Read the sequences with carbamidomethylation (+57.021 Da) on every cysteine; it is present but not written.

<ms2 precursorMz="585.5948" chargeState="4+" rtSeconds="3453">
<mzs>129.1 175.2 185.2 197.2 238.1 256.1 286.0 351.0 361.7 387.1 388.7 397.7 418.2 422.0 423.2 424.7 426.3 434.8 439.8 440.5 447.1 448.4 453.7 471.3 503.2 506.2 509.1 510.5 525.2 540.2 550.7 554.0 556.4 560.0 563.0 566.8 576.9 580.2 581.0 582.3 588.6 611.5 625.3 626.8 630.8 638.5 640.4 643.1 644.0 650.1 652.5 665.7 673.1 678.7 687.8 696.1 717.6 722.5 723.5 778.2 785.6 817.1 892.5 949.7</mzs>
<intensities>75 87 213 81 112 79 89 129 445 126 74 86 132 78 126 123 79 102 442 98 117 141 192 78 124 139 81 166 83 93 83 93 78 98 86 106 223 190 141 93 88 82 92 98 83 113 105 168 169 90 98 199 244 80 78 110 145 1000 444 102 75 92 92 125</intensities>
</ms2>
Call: (+43.01)-GHIAKQDIVITTALIPGRPAPK, probability 0.85
Chemical formula: C105H179N31O29 | Explained intensity: 35% | Bonds covered: 6 of 21 | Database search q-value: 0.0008 | Measured neutral mass: 2338.350 Da | Stretches of unproven order: G1-H2, I3-A4, K5-I8, V9-I10, T11-I15, G17-K22
Assigned peaks: 722.5 [y7]; 361.7 [y7++]; 723.5 [y7 iso1]; 439.8 [y13-H2O+++]; 453.7 [b8++]; 717.6 [y14++]; 238.1 [b2]; 560.0 [b10++]; 625.3 [y6]; 611.5 [y12++]; 422.0 [b4]; 129.1 [y1-H2O]

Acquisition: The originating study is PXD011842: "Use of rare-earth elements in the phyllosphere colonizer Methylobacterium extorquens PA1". The sample derives from Methylorubrum extorquens PA1. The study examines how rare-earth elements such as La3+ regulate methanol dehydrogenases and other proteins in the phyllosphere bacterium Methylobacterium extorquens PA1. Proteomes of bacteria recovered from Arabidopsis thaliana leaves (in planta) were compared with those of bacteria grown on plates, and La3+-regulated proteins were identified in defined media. Experimental condition: strain: PA1; material: bacterial cells; setting: in planta (Arabidopsis thaliana phyllosphere). The proteins had been digested by trypsin. Tandem mass spectra were obtained on Orbitrap Fusion by means of HCD fragmentation. MS2 resolution: low (0.5 m/z tolerance).